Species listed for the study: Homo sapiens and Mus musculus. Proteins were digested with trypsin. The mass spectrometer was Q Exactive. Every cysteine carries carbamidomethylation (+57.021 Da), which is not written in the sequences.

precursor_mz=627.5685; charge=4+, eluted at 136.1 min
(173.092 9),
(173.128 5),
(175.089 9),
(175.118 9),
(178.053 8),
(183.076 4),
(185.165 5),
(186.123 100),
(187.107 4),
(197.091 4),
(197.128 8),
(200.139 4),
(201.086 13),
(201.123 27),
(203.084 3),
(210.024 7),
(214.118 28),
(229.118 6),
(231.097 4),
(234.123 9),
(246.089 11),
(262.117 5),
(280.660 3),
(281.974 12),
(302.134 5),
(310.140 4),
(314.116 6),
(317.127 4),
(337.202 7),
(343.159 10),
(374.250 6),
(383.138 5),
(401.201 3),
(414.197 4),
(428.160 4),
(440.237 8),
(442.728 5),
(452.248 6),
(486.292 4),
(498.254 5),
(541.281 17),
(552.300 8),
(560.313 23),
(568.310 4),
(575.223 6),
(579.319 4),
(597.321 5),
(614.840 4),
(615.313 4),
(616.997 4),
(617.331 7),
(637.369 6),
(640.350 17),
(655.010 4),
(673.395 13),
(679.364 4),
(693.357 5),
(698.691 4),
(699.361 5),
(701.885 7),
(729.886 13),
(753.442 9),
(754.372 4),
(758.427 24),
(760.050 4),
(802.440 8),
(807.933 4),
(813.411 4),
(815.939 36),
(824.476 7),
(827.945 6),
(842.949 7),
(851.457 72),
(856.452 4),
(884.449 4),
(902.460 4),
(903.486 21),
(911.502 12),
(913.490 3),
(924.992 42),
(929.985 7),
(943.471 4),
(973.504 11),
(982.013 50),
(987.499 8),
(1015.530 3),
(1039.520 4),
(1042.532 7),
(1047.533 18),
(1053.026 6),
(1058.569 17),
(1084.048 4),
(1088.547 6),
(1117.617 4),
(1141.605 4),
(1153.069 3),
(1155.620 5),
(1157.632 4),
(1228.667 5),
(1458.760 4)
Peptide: NVEAMNFADIERTITELGEKAR, probability 99%
Mods: none; Molecular formula: C106H175N31O37S; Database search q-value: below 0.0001; Protein: Dihydrolipoyllysine-residue succinyltransferase component of 2-oxoglutarate dehydrogenase complex, mitochondrial (DLST, P36957); Residues: 334-355; Taxon: Homo sapiens; Observed mass: 2506.245 Da
Matched peaks: 186.123 (a2) | 851.457 (y15++) | 982.013 (y17++) | 924.992 (y16++) | 815.939 (y14++) | 214.118 (b2) | 758.427 (y13++) | 560.313 (y5) | 903.486 (y8) | 1047.533 (y18++) | 201.086 (internal EA) | 673.395 (y6) | 973.504 (y17-NH3++) | 246.089 (internal MN) | 343.159 (b3) | 234.123 (internal NF-CO) | 175.118 (y1) | 173.092 (internal EA-CO) | 175.089 (internal AM-CO) | 802.440 (y7) | 701.885 (y12++) | 337.202 (y6++) | 617.331 (y16+++ M+1) | 842.949 (y15-NH3++) | 637.369 (y11++) | 374.250 (y3) | 452.248 (y8++) | 262.117 (internal NF) | 200.139 (internal KA) | 698.691 (y18+++) | 616.997 (y16+++) | 414.197 (b4) | 317.127 (internal AMN) | 655.010 (y17+++) | 197.091 (b2-NH3) | 183.076 (internal EA-H2O) | 1117.617 (y10) | 231.097 (internal TE) | 203.084 (internal AM) | 280.660 (y5++) | 401.201 (internal TELG)
Looks chimeric with: DLPVTEAVFSALVTGHAR, charge 3, m/z 628.34; its peaks: 229.118 (b2) | 440.237 (y4) | 541.281 (y5) | 640.350 (y6) | 824.476 (y8) | 911.502 (y9) | 1058.569 (y10) | 1157.632 (y11) | 1458.760 (y14)